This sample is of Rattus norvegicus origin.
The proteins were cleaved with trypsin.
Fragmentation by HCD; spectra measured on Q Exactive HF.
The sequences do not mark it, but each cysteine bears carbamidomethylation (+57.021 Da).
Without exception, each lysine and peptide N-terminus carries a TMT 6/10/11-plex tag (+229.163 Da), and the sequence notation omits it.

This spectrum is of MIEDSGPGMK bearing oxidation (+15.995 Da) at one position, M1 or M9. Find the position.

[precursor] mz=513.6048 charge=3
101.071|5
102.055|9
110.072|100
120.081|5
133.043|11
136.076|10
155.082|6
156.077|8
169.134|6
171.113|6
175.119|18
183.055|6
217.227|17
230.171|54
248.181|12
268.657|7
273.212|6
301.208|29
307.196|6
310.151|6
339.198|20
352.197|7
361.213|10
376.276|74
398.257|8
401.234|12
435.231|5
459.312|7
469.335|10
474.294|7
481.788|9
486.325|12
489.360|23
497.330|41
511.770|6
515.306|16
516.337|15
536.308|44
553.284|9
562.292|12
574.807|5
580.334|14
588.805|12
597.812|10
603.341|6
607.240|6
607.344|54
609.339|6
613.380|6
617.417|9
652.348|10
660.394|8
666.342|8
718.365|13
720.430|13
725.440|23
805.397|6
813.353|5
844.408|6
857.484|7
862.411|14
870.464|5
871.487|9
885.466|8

The modification is placed on M9, which gives MIEDSGPGM[+15.9949]K. The evidence from y_4++ at 339.198, y_3 at 580.334 and b_6 at 862.411 fits M9 and not M1.

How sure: 99%
Fragment annotation: 376.276 y_1; 230.171 cleaved tag; 339.198 y_4++; 516.337 y_3-CH4SO; 580.334 y_3; 862.411 b_6; 718.365 b_4; 361.213 b_1; 102.055 Imm-E; 459.312 y_2-CH4SO; 474.294 b_2; 805.397 b_5; 603.341 b_3; 307.196 y_4-CH4SO++; 844.408 b_6-H2O